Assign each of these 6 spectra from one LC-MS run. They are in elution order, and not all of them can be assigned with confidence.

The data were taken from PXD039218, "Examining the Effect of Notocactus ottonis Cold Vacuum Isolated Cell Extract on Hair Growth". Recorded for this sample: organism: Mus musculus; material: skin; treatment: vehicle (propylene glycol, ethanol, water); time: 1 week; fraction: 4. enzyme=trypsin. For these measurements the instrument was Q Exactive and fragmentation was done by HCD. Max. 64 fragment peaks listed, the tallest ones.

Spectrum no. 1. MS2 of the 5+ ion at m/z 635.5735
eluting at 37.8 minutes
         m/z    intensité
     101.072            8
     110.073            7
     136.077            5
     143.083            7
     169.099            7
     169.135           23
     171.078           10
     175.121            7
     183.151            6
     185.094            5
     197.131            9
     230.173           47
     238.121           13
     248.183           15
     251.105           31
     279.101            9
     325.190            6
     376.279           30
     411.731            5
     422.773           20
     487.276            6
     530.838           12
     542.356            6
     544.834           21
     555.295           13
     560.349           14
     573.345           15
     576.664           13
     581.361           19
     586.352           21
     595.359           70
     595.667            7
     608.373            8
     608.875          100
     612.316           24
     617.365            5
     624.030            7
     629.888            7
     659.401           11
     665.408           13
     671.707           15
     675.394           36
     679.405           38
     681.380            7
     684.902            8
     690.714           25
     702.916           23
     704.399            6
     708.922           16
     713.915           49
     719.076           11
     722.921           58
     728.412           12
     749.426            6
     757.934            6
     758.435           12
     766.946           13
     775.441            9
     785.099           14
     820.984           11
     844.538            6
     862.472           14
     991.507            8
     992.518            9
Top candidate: (tmt)-EQK(tmt)PFTPASPVQSTPSK(tmt)PSDK(tmt) at M+1
Match confidence: very high, 99%
PTMs: a TMT 6/10/11-plex tag on the N-terminus, a TMT 6/10/11-plex tag on K3, a TMT 6/10/11-plex tag on K17 and a TMT 6/10/11-plex tag on K21 | Precursor neutral mass: 3172.831 Da (M+1 peak)
Labelled peaks:
m/z 376.279: y1+
m/z 675.394: y4+
m/z 560.349: y6++
m/z 608.875: y7++
m/z 659.401: y8++
m/z 702.916: y9++
m/z 766.946: y10++
m/z 487.276: b2+
m/z 844.538: b3+
m/z 422.773: b3++
m/z 544.834: b5++
m/z 595.359: b6++
m/z 679.405: b8++
m/z 722.921: b9++
m/z 820.984: b11++
m/z 757.934: y10-H2O++
m/z 758.435: y10-NH3++
m/z 586.352: b6-H2O++
m/z 713.915: b9-H2O++
m/z 169.099: int. PA
m/z 169.135: int. PV-CO
m/z 185.094: int. SP
m/z 197.131: int. PV
m/z 325.190: int. PVQ
m/z 542.356: int. PSK(tmt)
m/z 101.072: Imm-Q
m/z 230.173: intact tag

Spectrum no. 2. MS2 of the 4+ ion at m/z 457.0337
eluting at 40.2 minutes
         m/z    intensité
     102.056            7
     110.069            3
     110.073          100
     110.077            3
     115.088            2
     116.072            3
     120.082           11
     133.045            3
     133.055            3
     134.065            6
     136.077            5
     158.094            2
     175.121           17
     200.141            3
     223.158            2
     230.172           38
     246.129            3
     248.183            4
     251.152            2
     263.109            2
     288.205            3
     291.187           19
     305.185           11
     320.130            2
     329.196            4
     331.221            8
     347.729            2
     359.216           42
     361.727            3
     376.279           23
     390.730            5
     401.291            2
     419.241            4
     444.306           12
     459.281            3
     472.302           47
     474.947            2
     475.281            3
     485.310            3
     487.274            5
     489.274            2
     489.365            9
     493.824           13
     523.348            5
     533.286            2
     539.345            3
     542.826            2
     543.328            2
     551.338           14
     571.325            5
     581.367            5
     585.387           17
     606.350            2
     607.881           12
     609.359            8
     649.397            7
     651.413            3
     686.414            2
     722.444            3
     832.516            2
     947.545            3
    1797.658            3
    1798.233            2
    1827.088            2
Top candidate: (tmt)-ELHLDNNK(tmt)LLR at M+2
Match confidence: very high, 99%
PTMs: a TMT 6/10/11-plex tag on the N-terminus and a TMT 6/10/11-plex tag on K8 | Precursor neutral mass: 1824.106 Da (M+2 peak)
Labelled peaks:
m/z 175.121: y1+
m/z 288.205: y2+
m/z 401.291: y3+
m/z 493.824: y6++
m/z 551.338: y7++
m/z 607.881: y8++
m/z 359.216: b1+
m/z 472.302: b2+
m/z 609.359: b3+
m/z 305.185: b3++
m/z 722.444: b4+
m/z 361.727: b4++
m/z 419.241: b5++
m/z 533.286: b7++
m/z 474.947: b8+++
m/z 158.094: y1-NH3+
m/z 485.310: y6-NH3++
m/z 542.826: y7-NH3++
m/z 331.221: a1+
m/z 444.306: a2+
m/z 581.367: a3+
m/z 223.158: int. LH-CO
m/z 251.152: int. LH
m/z 102.056: Imm-E
m/z 110.073: Imm-H
m/z 230.172: intact tag
m/z 475.281: b8+++ M+1
m/z 543.328: y7-NH3++ M+1

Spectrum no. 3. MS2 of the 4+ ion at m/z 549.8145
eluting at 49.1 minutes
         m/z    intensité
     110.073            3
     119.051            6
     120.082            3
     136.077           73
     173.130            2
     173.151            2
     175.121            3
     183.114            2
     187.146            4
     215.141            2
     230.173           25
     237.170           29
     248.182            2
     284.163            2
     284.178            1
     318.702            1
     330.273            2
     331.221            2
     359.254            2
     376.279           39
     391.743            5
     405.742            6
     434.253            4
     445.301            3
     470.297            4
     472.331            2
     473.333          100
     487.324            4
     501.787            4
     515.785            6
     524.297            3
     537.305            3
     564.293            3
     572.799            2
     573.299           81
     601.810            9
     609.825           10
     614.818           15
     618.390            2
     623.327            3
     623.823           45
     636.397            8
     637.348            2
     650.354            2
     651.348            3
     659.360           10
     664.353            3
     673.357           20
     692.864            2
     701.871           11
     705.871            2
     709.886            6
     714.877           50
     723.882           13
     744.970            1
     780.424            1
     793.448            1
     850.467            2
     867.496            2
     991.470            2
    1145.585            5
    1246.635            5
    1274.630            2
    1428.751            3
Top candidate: (tmt)-TRPPEGYDTVTLYPK(tmt) at M+1
Match confidence: very high, 99%
PTMs: a TMT 6/10/11-plex tag on the N-terminus and a TMT 6/10/11-plex tag on K15 | Precursor neutral mass: 2195.229 Da (M+1 peak)
Labelled peaks:
m/z 376.279: y1+
m/z 473.333: y2+
m/z 237.170: y2++
m/z 636.397: y3+
m/z 318.702: y3++
m/z 331.221: b1+
m/z 487.324: b2+
m/z 405.742: b5++
m/z 867.496: b6+
m/z 434.253: b6++
m/z 515.785: b7++
m/z 1145.585: b8+
m/z 573.299: b8++
m/z 1246.635: b9+
m/z 623.823: b9++
m/z 673.357: b10++
m/z 723.882: b11++
m/z 780.424: b12++
m/z 359.254: y1-NH3+
m/z 618.390: y3-H2O+
m/z 470.297: b2-NH3+
m/z 284.178: b3-NH3++
m/z 793.448: b5-NH3+
m/z 850.467: b6-NH3+
m/z 564.293: b8-H2O++
m/z 614.818: b9-H2O++
m/z 664.353: b10-H2O++
m/z 1428.751: b11-H2O+
m/z 714.877: b11-H2O++
m/z 187.146: int. TL-CO
m/z 215.141: int. TL
m/z 136.077: Imm-Y
m/z 230.173: intact tag

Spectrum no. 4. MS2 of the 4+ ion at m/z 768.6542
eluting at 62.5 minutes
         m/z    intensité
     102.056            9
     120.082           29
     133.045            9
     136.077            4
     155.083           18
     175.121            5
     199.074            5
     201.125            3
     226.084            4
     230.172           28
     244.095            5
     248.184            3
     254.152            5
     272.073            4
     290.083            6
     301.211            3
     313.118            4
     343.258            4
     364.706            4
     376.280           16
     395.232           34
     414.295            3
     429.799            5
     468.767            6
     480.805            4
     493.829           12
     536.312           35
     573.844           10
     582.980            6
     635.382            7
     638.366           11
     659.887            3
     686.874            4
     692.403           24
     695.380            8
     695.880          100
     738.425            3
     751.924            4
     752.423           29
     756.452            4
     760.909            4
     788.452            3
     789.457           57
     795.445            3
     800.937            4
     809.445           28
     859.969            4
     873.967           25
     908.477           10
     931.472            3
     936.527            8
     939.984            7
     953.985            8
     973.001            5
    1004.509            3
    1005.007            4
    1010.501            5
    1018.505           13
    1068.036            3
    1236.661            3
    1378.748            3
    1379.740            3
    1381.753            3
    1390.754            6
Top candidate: (tmt)-IK(tmt)GTQC(cam)EDINEC(cam)EVFPGVC(cam)K(tmt) at M+1
Match confidence: very high, 99%
PTMs: a TMT 6/10/11-plex tag on the N-terminus, a TMT 6/10/11-plex tag on K2, carbamidomethylation on C6, carbamidomethylation on C12, carbamidomethylation on C19 and a TMT 6/10/11-plex tag on K20 | Precursor neutral mass: 3070.588 Da (M+1 peak)
Labelled peaks:
m/z 376.280: y1+
m/z 536.312: y2+
m/z 635.382: y3+
m/z 692.403: y4+
m/z 789.457: y5+
m/z 395.232: y5++
m/z 936.527: y6+
m/z 468.767: y6++
m/z 343.258: b1+
m/z 429.799: b4++
m/z 493.829: b5++
m/z 573.844: b6++
m/z 638.366: b7++
m/z 1390.754: b8+
m/z 695.880: b8++
m/z 752.423: b9++
m/z 809.445: b10++
m/z 873.967: b11++
m/z 953.985: b12++
m/z 1018.505: b13++
m/z 1068.036: b14++
m/z 686.874: b8-H2O++
m/z 800.937: b10-NH3++
m/z 155.083: int. PG
m/z 226.084: int. NE-H2O
m/z 244.095: int. NE
m/z 254.152: int. PGV
m/z 272.073: int. C(cam)E-H2O
m/z 290.083: int. C(cam)E
m/z 102.056: Imm-E
m/z 120.082: Imm-F
m/z 133.045: Imm-C(cam)
m/z 230.172: intact tag

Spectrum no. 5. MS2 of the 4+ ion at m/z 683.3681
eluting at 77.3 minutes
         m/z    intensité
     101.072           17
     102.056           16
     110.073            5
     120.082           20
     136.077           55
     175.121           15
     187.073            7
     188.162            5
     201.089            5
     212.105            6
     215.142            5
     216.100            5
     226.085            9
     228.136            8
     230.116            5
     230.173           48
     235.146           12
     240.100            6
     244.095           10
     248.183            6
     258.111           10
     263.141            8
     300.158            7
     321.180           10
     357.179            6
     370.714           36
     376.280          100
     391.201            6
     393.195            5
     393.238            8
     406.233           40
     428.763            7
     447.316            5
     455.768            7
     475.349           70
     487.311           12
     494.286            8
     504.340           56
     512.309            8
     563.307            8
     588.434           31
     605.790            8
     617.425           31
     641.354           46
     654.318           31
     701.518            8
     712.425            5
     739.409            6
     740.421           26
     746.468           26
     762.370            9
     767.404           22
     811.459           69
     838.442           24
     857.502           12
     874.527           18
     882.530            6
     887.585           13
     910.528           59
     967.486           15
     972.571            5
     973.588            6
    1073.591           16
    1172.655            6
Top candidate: (tmt)-YTC(cam)LAENEAGSQTSVGELIVK(tmt) at M+3
Match confidence: low, 40%
Other contenders: (tmt)-YTC(cam)LAENEAGSQ(deam)TSVGELIVK(tmt) at M+2 (very low, 35%); (tmt)-YTC(cam)LAEN(deam)EAGSQTSVGELIVK(tmt) at M+2 (very low, 15%)
Precursor neutral mass: 2729.443 Da (M+3 peak)
Labelled peaks, taking the likeliest candidate:
m/z 376.280: y1+
m/z 475.349: y2+
m/z 588.434: y3+
m/z 701.518: y4+
m/z 887.585: y6+
m/z 393.238: b1+
m/z 494.286: b2+
m/z 654.318: b3+
m/z 767.404: b4+
m/z 838.442: b5+
m/z 967.486: b6+
m/z 739.409: a4+
m/z 216.100: int. AGS
m/z 240.100: int. EAG-H2O
m/z 258.111: int. EAG
m/z 300.158: int. GEL
m/z 101.072: Imm-Q
m/z 102.056: Imm-E
m/z 136.077: Imm-Y
m/z 230.173: intact tag

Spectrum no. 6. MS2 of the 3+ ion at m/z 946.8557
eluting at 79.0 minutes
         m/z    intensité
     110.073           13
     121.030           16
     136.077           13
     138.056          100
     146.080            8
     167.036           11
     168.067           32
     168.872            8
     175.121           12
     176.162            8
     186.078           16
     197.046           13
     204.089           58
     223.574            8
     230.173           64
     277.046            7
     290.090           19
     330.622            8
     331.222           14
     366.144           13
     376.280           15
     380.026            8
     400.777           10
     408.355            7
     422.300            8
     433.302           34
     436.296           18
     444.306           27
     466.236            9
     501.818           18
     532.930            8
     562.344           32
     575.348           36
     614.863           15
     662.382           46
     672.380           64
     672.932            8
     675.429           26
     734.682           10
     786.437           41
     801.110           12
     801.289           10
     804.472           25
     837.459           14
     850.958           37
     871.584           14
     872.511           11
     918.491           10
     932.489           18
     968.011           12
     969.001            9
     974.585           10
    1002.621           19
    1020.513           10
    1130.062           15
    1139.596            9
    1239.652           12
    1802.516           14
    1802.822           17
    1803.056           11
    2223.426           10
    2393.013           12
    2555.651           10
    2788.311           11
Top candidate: (tmt)-VK(tmt)NAMPEDIDEYAVEIEGK(tmt) at M+1
Match confidence: very high, 99%
PTMs: a TMT 6/10/11-plex tag on the N-terminus, a TMT 6/10/11-plex tag on K2 and a TMT 6/10/11-plex tag on K19 | Precursor neutral mass: 2837.545 Da (M+1 peak)
Labelled peaks:
m/z 376.280: y1+
m/z 433.302: y2+
m/z 562.344: y3+
m/z 675.429: y4+
m/z 804.472: y5+
m/z 974.585: y7+
m/z 400.777: b3++
m/z 871.584: b4+
m/z 436.296: b4++
m/z 1002.621: b5+
m/z 501.818: b5++
m/z 614.863: b7++
m/z 672.380: b8++
m/z 786.437: b10++
m/z 850.958: b11++
m/z 932.489: b12++
m/z 968.011: b13++
m/z 136.077: Imm-Y
m/z 230.173: intact tag